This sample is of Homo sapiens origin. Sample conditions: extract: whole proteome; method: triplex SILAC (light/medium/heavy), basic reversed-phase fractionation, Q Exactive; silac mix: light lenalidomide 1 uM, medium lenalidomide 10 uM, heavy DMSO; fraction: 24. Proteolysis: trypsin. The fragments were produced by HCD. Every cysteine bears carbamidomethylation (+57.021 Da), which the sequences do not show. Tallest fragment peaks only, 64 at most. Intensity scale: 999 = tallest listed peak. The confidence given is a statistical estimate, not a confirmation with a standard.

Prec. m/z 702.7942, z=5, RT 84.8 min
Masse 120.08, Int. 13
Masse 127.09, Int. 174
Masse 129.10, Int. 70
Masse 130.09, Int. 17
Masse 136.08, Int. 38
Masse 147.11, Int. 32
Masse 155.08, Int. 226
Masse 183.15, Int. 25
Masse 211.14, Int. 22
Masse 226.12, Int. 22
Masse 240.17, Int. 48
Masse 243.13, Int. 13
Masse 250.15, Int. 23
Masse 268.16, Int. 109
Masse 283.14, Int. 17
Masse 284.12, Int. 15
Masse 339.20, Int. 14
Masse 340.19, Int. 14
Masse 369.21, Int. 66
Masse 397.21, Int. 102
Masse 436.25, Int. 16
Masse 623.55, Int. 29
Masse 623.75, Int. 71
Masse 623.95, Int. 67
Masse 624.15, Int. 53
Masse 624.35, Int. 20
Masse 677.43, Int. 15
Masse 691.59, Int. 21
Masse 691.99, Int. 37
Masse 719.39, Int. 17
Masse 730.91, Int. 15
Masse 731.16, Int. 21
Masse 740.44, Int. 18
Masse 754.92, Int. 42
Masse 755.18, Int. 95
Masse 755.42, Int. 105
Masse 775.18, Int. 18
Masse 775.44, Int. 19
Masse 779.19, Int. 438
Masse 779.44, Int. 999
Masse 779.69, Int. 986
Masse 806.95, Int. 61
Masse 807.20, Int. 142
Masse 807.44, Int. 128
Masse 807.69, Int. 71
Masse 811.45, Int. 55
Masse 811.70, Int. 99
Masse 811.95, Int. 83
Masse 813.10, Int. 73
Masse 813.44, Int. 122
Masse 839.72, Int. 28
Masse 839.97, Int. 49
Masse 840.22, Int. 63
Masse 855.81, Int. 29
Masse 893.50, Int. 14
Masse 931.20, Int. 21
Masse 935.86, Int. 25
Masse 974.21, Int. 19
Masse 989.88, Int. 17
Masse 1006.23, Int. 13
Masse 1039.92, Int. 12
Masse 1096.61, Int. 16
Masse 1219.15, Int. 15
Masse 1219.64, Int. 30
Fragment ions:
147.11: y1 +K
1219.15: y22++
813.10: y22+++
855.81: y23+++ +K
893.50: y24+++ +I
931.20: y25+++ +I
1006.23: y27+++ +PQ
155.08: b2 +GP
268.16: b3 +L
397.21: b4 +E
129.10: y1-H2O
130.09: y1-NH3
250.15: b3-H2O
127.09: a2
240.17: a3
369.21: a4
136.08: immonium Y
813.44: y22+++ isotope
Proposed peptides:
- GPLEPPQIIKPWSLSCLRPAPPLRPSAALGYK | 90%
Mods: only the fixed ones
Molecular formula: C163H261N43O41S
Monoisotopic mass: 3508.9381 Da
Mass error: -1.0 ppm
Source protein: Rho guanine nucleotide exchange factor 6 (ARHGEF6, Q15052)
Protein positions: 578-609
Taxon: Homo sapiens
Measured neutral mass: 3508.935 Da